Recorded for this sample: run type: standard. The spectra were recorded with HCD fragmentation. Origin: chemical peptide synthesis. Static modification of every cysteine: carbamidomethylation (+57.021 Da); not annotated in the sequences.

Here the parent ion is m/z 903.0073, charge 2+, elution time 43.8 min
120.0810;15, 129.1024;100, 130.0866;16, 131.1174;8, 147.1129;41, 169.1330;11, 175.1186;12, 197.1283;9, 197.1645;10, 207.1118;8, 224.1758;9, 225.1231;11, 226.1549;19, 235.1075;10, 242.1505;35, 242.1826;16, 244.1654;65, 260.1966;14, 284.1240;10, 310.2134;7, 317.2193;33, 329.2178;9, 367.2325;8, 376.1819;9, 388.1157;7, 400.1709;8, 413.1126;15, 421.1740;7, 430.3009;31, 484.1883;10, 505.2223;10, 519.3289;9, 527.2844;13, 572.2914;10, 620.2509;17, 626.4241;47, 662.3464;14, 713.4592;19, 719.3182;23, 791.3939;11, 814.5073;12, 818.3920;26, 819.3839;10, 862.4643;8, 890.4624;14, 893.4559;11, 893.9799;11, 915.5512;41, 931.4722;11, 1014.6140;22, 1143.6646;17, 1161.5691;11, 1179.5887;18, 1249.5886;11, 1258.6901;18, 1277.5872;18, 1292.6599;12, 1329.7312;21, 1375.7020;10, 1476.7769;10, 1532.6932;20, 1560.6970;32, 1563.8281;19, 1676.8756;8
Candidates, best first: {"KLSFADEVTTSPVLGLK": "firm, 99%"}
Modified residues: none
Molecular formula: C82H137N19O26
Theoretical neutral mass: 1803.9982 Da
Stretches of unproven order: K1-L2, P12-V13
Peak identities: imm(F) at 120.0810; y1-H2O at 129.1024; y1-NH3 at 130.0866; y1 at 147.1129; int(PV-CO) at 169.1330; int(PV) at 197.1283; int(SF-CO) at 207.1118; b2-H2O at 224.1758; int(SF) at 235.1075; b2 at 242.1826; y2 at 260.1966; int(PVL) at 310.2134; y3 at 317.2193; b3 at 329.2178; int(PVLG) at 367.2325; int(SFAD) at 421.1740; y4 at 430.3009; y6 at 626.4241; b6 at 662.3464; y7 at 713.4592; b7 at 791.3939; y8 at 814.5073; a8 at 862.4643; b8 at 890.4624; y9 at 915.5512; y10 at 1014.6140; y11 at 1143.6646; b11-H2O at 1161.5691; b11 at 1179.5887; y12 at 1258.6901; y13 at 1329.7312; b13 at 1375.7020; y14 at 1476.7769; y15 at 1563.8281